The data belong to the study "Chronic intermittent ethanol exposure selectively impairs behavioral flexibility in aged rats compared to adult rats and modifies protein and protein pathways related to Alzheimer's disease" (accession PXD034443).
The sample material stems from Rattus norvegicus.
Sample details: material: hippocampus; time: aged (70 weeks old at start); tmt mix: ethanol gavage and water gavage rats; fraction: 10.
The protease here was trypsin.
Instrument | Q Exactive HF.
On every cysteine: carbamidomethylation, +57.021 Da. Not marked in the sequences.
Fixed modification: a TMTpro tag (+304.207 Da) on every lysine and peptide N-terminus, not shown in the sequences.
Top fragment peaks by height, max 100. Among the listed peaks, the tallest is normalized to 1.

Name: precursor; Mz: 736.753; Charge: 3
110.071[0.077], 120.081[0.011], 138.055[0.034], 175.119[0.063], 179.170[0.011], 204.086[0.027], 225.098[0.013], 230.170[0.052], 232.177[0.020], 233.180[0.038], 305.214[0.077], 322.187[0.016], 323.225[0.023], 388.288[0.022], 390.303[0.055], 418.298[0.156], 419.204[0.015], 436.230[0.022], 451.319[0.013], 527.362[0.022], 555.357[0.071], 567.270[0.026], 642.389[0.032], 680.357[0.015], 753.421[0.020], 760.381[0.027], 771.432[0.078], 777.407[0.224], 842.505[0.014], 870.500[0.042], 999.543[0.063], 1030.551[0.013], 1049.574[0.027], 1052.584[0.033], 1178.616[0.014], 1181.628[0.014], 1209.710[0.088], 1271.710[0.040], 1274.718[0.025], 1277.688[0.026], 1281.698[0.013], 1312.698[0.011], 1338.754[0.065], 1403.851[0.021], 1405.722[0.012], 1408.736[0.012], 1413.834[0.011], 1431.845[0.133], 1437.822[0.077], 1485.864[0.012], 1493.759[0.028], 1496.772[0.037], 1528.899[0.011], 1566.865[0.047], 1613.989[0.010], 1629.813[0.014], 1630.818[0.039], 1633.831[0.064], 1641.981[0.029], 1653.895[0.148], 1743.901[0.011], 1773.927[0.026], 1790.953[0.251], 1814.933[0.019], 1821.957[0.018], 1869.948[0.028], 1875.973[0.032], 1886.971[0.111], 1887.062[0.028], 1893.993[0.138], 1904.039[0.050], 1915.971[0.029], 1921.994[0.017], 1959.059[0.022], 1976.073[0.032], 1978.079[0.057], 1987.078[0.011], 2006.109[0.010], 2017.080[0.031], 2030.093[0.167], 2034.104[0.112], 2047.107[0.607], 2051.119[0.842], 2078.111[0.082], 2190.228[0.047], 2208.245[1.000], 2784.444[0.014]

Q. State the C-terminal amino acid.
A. R, arginine.

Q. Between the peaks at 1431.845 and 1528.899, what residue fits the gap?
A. A residue mass of 97.053, that of proline (P), matches the observed gap of 97.054.

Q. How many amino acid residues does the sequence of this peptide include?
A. 13 residues long.

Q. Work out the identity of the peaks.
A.
mz,ion
175.119,y1 +R
322.187,y2 +F
436.230,y3 +N
567.270,y4 +M
680.357,y5 +L
777.407,y6 +P
1209.710,y7 +K
1338.754,y8 +E
1437.822,y9 +V
1566.865,y10 +E
1653.895,y11 +S
1790.953,y12 +H
418.298,b1 +L
555.357,b2 +H
642.389,b3 +S
771.432,b4 +E
870.500,b5 +V
999.543,b6 +E
1431.845,b7 +K
1528.899,b8 +P
1641.981,b9 +L
1887.062,b11 +MN
419.204,y3-NH3
760.381,y6-NH3
1773.927,y12-NH3
753.421,b4-H2O
1413.834,b7-H2O
390.303,a1
527.362,a2
842.505,a5
1403.851,a7
1613.989,a9
2208.245,prec
110.071,H immonium
120.081,F immonium
305.214,cleaved tag

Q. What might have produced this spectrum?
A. LHSEVEKPLMNFR
Match confidence: high, 99%

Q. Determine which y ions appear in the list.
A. y1, y2, y3, y4, y5, y6, y7, y8, y9, y10, y11 and y12.

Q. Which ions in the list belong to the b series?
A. b1, b2, b3, b4, b5, b6, b7, b8, b9 and b11.

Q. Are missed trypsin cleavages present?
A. Count: 0.